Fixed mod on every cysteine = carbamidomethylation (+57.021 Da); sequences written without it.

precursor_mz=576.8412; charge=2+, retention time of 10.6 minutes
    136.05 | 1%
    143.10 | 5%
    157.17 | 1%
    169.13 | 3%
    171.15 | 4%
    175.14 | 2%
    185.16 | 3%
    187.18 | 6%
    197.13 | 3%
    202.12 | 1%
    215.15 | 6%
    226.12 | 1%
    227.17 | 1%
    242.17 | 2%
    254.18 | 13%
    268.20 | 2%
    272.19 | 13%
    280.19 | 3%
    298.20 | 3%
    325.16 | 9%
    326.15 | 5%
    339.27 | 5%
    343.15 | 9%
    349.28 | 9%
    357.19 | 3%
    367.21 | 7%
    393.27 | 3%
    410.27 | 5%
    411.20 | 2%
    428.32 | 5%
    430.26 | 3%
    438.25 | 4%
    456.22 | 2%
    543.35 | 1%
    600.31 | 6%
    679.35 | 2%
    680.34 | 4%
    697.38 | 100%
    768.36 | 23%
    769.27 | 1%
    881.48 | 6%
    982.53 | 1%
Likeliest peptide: GLTLAPGLSPAR (high)
Modified residues: none
Elemental formula: C51H89N15O15
Calculated mass: 1151.6663 Da
Precursor mass error: +1.4 ppm
Explained intensity: 80%
Order not shown by the fragments: G1-L2, P10-A11
Peak assignments:
mz,ion
143.10,a2+
171.15,b2+
175.14,y1+
254.18,b3-H2O+
272.19,b3+
325.16,y3-H2O+
343.15,y3+
349.28,y7++
357.19,a4+
367.21,b4-H2O+
428.32,a5+
430.26,y4+
438.25,b5-H2O+
456.22,b5+
543.35,y5+
600.31,y6+
679.35,y7-H2O+
680.34,y7-NH3+
697.38,y7+
768.36,y8+
769.27,y8+ 13C
881.48,y9+

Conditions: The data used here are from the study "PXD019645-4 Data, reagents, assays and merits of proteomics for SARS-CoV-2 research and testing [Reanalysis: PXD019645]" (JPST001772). The proteins had been digested by trypsin. Mass spectrometer used: Orbitrap Fusion Lumos. Fragment m/z values are accurate only to about 0.5.